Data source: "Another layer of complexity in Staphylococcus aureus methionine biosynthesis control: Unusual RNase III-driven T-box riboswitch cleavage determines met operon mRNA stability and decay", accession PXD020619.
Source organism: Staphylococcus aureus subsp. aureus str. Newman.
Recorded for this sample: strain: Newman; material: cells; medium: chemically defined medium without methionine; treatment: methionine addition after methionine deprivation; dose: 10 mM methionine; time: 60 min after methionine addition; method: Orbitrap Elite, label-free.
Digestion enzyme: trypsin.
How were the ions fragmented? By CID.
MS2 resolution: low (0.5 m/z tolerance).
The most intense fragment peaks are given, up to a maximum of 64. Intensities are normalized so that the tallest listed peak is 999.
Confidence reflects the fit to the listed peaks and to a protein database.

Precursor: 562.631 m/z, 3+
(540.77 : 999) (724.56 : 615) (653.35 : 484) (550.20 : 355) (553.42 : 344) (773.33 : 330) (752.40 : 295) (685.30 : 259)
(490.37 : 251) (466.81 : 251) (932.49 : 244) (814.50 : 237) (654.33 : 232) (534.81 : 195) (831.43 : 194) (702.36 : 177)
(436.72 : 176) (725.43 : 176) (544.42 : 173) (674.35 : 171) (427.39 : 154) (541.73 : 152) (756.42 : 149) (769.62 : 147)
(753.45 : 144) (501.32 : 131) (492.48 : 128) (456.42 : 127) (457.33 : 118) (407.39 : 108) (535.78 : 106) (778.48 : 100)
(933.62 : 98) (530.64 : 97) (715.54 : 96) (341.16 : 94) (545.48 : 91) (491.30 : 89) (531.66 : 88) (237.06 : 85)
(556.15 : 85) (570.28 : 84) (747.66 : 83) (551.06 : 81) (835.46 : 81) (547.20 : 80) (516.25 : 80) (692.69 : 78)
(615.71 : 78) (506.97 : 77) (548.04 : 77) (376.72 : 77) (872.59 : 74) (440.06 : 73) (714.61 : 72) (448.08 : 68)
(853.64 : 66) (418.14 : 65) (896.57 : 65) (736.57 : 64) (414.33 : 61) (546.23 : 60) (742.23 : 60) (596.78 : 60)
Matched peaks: y4 at 456.42 | y5 +N at 570.28 | y6 +D at 685.30 | y7 +E at 814.50 | y9²⁺ +VV at 506.97 | y10²⁺ +V at 556.15 | b6 at 674.35 | b7 +V at 773.33 | b8 +V at 872.59 | b8²⁺ at 436.72 | b9²⁺ +E at 501.32 | b11²⁺ +DN at 615.71 | b14²⁺ +PAI at 756.42 | y3-H2O at 341.16 | b9-H2O²⁺ at 492.48 | b10-H2O²⁺ or b10-NH3²⁺ at 550.20
Interpretation: [Carbamidomethyl]-KTNSSVVVEDNPAIR [25%]; K[Carbamidomethyl]TNSSVVVEDNPAIR [20%]